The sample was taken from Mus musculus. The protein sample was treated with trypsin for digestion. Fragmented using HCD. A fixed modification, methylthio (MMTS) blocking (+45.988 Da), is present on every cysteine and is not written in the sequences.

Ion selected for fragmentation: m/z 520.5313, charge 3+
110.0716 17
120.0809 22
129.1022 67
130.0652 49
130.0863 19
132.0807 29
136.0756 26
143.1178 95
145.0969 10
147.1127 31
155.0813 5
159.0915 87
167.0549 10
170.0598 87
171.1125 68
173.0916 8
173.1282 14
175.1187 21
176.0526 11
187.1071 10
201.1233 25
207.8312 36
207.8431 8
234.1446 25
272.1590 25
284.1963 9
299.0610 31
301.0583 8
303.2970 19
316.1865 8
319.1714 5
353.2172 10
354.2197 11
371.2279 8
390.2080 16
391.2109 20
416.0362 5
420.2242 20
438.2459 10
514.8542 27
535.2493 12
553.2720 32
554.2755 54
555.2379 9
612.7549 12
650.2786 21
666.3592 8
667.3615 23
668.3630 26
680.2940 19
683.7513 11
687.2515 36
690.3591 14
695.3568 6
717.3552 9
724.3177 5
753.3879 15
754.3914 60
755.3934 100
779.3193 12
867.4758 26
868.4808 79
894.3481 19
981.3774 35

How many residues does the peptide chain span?
Residue count: 12.

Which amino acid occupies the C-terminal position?
Lysine [K].

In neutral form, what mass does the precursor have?
1558.572 Da, found by subtracting 1.00728 from the m/z and multiplying the difference by 3.

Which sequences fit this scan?
WCDKSDEDDWSK
Chance of being right: 0.99
Could also be: none

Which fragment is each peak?
129.1022: y1-18, 130.0863: y1-17, 147.1127: y1, 159.0915: imm. W, 234.1446: y2, 420.2242: y3, 514.8542: precursor-17^3, 535.2493: y4, 555.2379: y9^2, 612.7549: y10^2, 650.2786: y5, 687.2515: y11^2, 779.3193: y6, 894.3481: y7, 981.3774: y8

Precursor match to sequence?
Calculation gives m/z 520.5308, hence an error of +1.0 ppm.

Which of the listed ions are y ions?
y1, y2, y3, y4, y5, y6, y7, y8, y9, y10 and y11.

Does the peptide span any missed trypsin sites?
1: after K4.

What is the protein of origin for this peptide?
ATP-dependent RNA helicase DDX3X (Ddx3x, Q62167), residues 127 to 138.